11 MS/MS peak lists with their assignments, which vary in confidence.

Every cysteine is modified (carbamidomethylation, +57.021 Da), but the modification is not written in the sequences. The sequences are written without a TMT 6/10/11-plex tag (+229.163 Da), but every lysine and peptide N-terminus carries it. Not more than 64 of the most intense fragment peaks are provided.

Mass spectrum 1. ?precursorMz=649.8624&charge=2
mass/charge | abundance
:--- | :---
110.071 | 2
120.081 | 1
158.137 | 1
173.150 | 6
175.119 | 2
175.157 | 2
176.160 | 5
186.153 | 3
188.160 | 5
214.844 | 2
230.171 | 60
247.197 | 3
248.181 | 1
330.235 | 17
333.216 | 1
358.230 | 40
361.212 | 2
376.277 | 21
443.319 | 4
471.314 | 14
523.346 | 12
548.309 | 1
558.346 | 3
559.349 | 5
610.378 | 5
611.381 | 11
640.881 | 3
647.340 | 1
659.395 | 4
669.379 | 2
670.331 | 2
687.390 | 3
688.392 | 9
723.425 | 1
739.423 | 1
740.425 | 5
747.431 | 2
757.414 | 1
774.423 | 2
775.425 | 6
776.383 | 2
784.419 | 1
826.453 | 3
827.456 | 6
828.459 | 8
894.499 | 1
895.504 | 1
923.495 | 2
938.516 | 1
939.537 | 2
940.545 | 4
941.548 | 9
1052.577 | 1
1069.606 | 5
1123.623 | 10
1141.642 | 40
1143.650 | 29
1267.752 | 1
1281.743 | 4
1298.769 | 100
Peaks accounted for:
  230.171 intact tag
  376.277 y1
  523.346 y2
  776.383 b5
  361.212 b1
  333.216 a1
  647.340 b4
  120.081 Imm-F
  938.516 y6
  723.425 y4
  548.309 a3
Plausible peptides:
* MNTAEFK	0.90
Modifications: only the fixed ones | Elemental formula: C52[13C]8H97N11[15N]2O16S | Source protein: Ras-specific guanine nucleotide-releasing factor RalGPS2 (RALGPS2, Q86X27)

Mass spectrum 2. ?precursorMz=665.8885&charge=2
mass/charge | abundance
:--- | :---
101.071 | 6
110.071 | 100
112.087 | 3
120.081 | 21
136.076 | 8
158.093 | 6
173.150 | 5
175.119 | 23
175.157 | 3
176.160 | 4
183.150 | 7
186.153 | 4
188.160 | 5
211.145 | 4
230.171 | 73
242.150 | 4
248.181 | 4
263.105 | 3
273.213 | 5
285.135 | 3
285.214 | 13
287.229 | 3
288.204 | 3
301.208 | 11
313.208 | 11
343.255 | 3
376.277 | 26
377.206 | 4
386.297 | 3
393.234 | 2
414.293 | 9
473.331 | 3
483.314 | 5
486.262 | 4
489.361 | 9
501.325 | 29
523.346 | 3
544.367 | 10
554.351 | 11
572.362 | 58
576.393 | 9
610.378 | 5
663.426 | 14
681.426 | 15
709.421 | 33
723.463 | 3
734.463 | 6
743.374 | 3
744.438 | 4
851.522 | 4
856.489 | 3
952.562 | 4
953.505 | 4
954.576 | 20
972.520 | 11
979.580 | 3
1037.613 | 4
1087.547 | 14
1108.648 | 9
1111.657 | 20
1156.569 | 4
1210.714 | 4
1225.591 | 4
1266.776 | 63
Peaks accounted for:
  230.171 intact tag
  175.119 y1
  954.576 y8
  158.093 y1-NH3
  101.071 Imm-Q
  610.378 b4-CH4SO
  377.206 b1
  744.438 y6
  851.522 b6-CH4SO
  723.463 b5-CH4SO
  112.087 Imm-R-NH3
  979.580 b7-CH4SO
  523.346 b3-CH4SO
  288.204 y2
Plausible peptides:
* M[Oxidation]PISLQQIR	0.75
* M[Oxidation]KGDHLR	0.10
Different peptides fit this precursor.

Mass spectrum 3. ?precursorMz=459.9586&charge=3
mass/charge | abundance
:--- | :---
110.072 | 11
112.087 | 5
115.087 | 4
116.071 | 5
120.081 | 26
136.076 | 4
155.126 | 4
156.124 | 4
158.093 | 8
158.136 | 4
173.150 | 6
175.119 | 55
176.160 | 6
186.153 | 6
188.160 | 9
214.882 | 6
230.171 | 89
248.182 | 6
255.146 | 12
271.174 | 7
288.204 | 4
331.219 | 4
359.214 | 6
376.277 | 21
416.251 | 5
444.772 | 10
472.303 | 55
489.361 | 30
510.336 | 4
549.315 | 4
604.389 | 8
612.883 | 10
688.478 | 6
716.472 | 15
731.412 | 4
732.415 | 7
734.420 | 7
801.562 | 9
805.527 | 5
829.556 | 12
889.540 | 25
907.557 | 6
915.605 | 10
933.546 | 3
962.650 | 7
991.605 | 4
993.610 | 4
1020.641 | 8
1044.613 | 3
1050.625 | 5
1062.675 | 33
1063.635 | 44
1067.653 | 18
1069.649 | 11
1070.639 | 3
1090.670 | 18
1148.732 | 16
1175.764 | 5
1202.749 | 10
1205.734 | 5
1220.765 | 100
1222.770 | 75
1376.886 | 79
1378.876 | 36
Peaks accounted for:
  230.171 intact tag
  472.303 b4(2+)
  175.119 y1
  1062.675 a5
  120.081 Imm-F
  1090.670 b5
  716.472 b2
  829.556 b3
  801.562 a3
  158.093 y1-NH3
  271.174 y2-NH3
  688.478 a2
  359.214 b1
  112.087 Imm-R-NH3
  549.315 y4
  288.204 y2
  510.336 y6(2+)
  331.219 a1
Plausible peptides:
* EKINFLR	0.99
Modifications: only the fixed ones | Elemental formula: C58[13C]8H110N14[15N]2O15 | Source protein: Probable ATP-dependent RNA helicase DDX52 (DDX52, Q9Y2R4)

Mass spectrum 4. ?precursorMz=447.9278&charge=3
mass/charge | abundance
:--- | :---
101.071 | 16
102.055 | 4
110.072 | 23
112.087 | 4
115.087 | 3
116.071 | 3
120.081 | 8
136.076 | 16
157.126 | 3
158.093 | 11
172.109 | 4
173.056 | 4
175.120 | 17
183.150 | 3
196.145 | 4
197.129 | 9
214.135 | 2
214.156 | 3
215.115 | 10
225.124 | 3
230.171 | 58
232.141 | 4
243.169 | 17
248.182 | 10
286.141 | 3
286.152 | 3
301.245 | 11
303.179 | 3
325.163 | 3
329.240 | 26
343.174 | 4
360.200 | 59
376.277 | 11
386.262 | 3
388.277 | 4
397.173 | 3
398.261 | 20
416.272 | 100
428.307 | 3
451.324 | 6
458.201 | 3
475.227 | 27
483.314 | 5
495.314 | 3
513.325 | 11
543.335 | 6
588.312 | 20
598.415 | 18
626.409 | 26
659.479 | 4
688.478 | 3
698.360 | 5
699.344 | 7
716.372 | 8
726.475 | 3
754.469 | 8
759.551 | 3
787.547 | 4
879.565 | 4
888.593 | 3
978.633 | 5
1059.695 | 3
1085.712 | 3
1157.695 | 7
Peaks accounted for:
  416.272 b2
  360.200 y4
  230.171 intact tag
  475.227 y5
  626.409 b4
  329.240 b1
  588.312 y6
  398.261 b2-H2O
  598.415 a4
  175.120 y1
  101.071 Imm-Q
  158.093 y1-NH3
  301.245 a1
  513.325 b3
  215.115 y2-NH3
  716.372 y7
  754.469 b5
  699.344 y7-NH3
  698.360 y7-H2O
  232.141 y2
  112.087 Imm-R-NH3
  343.174 y4-NH3
  388.277 a2
  173.056 int(DG)
  458.201 y5-NH3
  286.152 y3-NH3
  495.314 b3-H2O
  726.475 a5
  286.141 int(IDG)
  303.179 y3
Plausible peptides:
* VSPIQIDGAGR	0.99
Modifications: only the fixed ones | Elemental formula: C55[13C]4H101N16[15N]O18 | Source protein: Torsin-1A-interacting protein 2 (TOR1AIP2, Q8NFQ8)

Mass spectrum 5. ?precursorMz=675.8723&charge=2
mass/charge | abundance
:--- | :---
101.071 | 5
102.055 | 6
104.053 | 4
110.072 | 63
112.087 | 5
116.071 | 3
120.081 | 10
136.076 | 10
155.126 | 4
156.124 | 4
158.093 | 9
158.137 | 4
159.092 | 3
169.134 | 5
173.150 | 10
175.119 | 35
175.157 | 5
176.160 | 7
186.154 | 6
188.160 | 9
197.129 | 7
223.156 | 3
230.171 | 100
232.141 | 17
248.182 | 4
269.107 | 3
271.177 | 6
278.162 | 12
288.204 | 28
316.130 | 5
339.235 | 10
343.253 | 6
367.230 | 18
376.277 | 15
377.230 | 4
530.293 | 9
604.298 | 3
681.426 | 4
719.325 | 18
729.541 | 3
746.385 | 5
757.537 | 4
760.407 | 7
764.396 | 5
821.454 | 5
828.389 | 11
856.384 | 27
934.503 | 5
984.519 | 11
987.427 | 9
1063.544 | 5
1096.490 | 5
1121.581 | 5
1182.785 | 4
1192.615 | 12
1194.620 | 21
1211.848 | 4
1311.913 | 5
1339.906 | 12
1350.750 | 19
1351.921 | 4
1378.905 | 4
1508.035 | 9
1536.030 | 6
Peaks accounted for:
  230.171 intact tag
  110.072 Imm-H
  175.119 y1
  288.204 y2
  367.230 b1
  984.519 y8
  339.235 a1
  136.076 Imm-Y
  120.081 Imm-F
  158.093 y1-NH3
  530.293 b2
  271.177 y2-NH3
  102.055 Imm-E
  764.396 b4
  821.454 y7
  1063.544 b7
  934.503 b6
  746.385 b4-H2O
  112.087 Imm-R-NH3
Plausible peptides:
* HYFSLGEIR	0.99
Modifications: only the fixed ones | Elemental formula: C60[13C]4H96N15[15N]O16 | Source protein: Polypeptide N-acetylgalactosaminyltransferase 1 (GALNT1, Q10472)

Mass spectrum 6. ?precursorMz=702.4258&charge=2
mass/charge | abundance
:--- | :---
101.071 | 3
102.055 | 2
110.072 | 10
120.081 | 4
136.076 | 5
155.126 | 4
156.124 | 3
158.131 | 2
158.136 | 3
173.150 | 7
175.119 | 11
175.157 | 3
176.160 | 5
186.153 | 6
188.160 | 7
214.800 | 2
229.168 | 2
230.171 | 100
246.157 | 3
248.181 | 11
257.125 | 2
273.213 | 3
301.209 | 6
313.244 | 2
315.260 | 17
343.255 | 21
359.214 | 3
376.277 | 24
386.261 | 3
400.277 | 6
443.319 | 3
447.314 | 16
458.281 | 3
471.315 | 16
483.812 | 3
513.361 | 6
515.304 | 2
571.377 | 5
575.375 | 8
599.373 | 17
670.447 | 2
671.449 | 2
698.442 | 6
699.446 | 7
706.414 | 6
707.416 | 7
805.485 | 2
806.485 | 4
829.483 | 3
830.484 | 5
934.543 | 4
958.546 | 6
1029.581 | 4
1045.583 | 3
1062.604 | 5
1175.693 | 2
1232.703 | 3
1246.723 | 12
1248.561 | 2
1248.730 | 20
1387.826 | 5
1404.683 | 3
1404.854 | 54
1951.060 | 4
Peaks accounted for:
  230.171 intact tag
  376.277 y1
  343.255 b1
  599.373 b3
  315.260 a1
  471.315 b2
  447.314 y2
  575.375 y3
  698.442 b4
  706.414 y4
  571.377 a3
  101.071 Imm-Q
  829.483 b5
  443.319 a2
  805.485 y5
  670.447 a4
Plausible peptides:
* LQQVMQAK	0.99
Modifications: only the fixed ones | Elemental formula: C56[13C]8H112N14[15N]2O16S | Source protein: Protein polybromo-1 (PBRM1, Q86U86)

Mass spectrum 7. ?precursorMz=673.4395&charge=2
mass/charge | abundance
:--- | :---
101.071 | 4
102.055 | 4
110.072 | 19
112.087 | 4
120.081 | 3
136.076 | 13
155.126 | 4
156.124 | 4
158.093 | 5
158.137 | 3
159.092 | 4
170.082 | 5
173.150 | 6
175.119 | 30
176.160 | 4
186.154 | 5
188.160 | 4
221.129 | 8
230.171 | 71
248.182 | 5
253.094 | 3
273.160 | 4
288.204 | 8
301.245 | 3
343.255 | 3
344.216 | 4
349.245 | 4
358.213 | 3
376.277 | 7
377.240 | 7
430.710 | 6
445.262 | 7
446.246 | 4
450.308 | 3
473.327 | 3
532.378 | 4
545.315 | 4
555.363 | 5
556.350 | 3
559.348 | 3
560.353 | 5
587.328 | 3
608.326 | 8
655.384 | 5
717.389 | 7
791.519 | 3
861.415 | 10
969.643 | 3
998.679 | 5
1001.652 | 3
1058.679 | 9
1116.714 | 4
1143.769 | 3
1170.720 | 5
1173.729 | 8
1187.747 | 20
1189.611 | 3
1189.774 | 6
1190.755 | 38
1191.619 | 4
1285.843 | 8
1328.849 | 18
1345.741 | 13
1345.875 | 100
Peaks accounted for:
  1345.875 precursor
  230.171 intact tag
  175.119 y1
  1058.679 b6
  288.204 y2
  377.240 b1
  555.363 y5
  158.093 y1-NH3
  112.087 Imm-R-NH3
  349.245 a1
  120.081 Imm-F
  969.643 y7
  791.519 b3
  1001.652 b5
Plausible peptides:
* FGKPLGIR	0.90
Modifications: only the fixed ones | Elemental formula: C58[13C]8H110N14[15N]2O13 | Source protein: Probable ATP-dependent RNA helicase DDX23 (DDX23, Q9BUQ8)

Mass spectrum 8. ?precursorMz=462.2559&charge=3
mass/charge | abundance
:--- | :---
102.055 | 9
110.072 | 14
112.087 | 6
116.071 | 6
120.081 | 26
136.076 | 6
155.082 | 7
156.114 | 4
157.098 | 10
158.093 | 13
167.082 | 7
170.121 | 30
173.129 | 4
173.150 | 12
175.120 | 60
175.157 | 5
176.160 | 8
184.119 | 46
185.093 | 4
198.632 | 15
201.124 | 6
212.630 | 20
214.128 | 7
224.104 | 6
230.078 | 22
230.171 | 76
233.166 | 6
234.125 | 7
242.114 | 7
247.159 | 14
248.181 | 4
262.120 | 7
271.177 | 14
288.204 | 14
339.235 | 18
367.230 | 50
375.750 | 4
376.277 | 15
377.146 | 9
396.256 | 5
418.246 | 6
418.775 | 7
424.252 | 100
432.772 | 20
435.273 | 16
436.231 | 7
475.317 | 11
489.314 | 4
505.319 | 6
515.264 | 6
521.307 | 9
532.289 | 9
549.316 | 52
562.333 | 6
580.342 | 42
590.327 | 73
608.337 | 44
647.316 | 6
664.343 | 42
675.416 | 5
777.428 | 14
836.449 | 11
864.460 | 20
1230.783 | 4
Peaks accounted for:
  424.252 b2
  230.171 intact tag
  590.327 b4-H2O
  175.120 y1
  549.316 y4
  367.230 b1
  184.119 b1(2+)
  608.337 b4
  580.342 a4
  664.343 y5
  120.081 Imm-F
  230.078 int(DN)
  212.630 b2(2+)
  864.460 y7
  339.235 a1
  435.273 y3
  110.072 Imm-H
  288.204 y2
  271.177 y2-NH3
  777.428 y6
  158.093 y1-NH3
  836.449 b6
  157.098 int(PS-CO)
  521.307 b3
  377.146 int(DNF)
  532.289 y4-NH3
  234.125 int(NF-CO)
  242.114 int(GPS)
  262.120 int(NF)
  155.082 int(GP)
  167.082 int(PS-H2O)
  112.087 Imm-R-NH3
  201.124 int(SL)
  647.316 y5-NH3
  418.246 y3-NH3
  224.104 int(GPS-H2O)
  396.256 a2
  185.093 int(PS)
  173.129 int(SL-CO)
Plausible peptides:
* HGPSLDNFLR	0.99
Modifications: only the fixed ones | Elemental formula: C59[13C]4H98N17[15N]O17

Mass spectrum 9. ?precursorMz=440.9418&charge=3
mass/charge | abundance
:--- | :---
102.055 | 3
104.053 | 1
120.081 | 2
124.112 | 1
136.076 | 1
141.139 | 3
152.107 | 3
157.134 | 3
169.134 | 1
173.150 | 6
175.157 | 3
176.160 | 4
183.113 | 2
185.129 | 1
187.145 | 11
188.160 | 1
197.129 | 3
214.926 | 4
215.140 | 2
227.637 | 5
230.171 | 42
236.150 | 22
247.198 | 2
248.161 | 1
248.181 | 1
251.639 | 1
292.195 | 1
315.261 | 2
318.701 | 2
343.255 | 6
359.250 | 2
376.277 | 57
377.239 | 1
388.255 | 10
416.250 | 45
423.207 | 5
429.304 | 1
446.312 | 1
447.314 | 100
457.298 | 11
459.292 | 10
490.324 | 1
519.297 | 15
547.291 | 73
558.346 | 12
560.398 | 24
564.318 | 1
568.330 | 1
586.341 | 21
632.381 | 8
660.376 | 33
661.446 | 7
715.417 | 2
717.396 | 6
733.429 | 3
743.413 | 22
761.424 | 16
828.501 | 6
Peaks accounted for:
  447.314 y2
  547.291 b2
  376.277 y1
  416.250 b1
  230.171 intact tag
  660.376 b3
  560.398 y3
  743.413 b4-H2O
  761.424 b4
  519.297 a2
  187.145 int(LT-CO)
  388.255 a1
  632.381 a3
  661.446 y4
  157.134 int(LA-CO)
  197.129 int(LT-H2O)
  733.429 a4
  215.140 int(LT)
  359.250 y1-NH3
  429.304 y2-H2O
  185.129 int(LA)
  104.053 Imm-M
Plausible peptides:
* WMLTLAK	0.99
Modifications: only the fixed ones | Elemental formula: C57[13C]8H107N11[15N]2O13S | Source protein: 2',3'-cyclic-nucleotide 3'-phosphodiesterase (CNP, P09543)

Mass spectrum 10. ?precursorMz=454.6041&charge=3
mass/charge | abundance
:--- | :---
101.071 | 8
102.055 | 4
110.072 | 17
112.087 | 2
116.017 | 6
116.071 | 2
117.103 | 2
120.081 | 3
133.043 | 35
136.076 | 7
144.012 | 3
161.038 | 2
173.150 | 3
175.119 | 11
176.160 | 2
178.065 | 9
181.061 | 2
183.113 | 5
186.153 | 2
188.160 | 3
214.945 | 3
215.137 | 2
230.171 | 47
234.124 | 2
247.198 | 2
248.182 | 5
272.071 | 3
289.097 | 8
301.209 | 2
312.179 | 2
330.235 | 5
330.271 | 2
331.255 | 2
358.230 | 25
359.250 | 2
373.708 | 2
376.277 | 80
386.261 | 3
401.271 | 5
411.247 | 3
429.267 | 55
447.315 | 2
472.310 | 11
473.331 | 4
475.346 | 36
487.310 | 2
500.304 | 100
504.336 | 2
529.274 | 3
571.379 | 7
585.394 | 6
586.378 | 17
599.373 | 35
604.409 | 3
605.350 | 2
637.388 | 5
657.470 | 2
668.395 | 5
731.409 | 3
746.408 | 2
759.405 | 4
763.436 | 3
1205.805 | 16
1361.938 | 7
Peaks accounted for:
  500.304 b3
  376.277 y1
  429.267 b2
  230.171 intact tag
  475.346 y2
  133.043 Imm-C(cam)
  599.373 b4
  358.230 b1
  586.378 y3-NH3
  472.310 a3
  289.097 int(CQ)
  101.071 Imm-Q
  571.379 a4
  585.394 y3-H2O
  401.271 a2
  330.235 a1
  759.405 b5
  763.436 y4
  731.409 a5
  746.408 y4-NH3
  359.250 y1-NH3
  373.708 y4-NH3(2+)
Plausible peptides:
* QAAVCQVK	0.99
Modifications: only the fixed ones | Elemental formula: C53[13C]8H106N14[15N]2O16S | Source protein: Cation-independent mannose-6-phosphate receptor (IGF2R, P11717)

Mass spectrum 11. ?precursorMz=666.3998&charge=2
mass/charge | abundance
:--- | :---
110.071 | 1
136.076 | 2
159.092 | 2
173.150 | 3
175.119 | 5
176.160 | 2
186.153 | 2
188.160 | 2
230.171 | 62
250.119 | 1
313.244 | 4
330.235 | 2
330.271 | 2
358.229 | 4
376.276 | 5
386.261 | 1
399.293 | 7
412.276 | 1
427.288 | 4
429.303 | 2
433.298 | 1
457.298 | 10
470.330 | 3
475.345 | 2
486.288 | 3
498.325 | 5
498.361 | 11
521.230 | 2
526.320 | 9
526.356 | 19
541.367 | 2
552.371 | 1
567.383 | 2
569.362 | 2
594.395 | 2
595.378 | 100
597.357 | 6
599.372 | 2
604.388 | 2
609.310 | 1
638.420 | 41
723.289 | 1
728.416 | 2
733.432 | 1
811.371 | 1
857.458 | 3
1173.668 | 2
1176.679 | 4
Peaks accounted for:
  230.171 intact tag
  376.276 y1
  358.229 b1
  486.288 b2
  857.458 b5
  475.345 y2
  330.235 a1
  604.388 y3
  728.416 b4
  599.372 b3
  733.432 y4
Plausible peptides:
* QQLEEVK	0.90
Modifications: only the fixed ones | Elemental formula: C53[13C]8H104N12[15N]2O18

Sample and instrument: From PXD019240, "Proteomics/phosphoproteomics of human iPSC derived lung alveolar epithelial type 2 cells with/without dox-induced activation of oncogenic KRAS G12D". Sample source (organism): Homo sapiens. Proteins were subjected to digestion with trypsin. Source instrument: Q Exactive HF-X. Note that fragments of known charge are reported as if singly charged.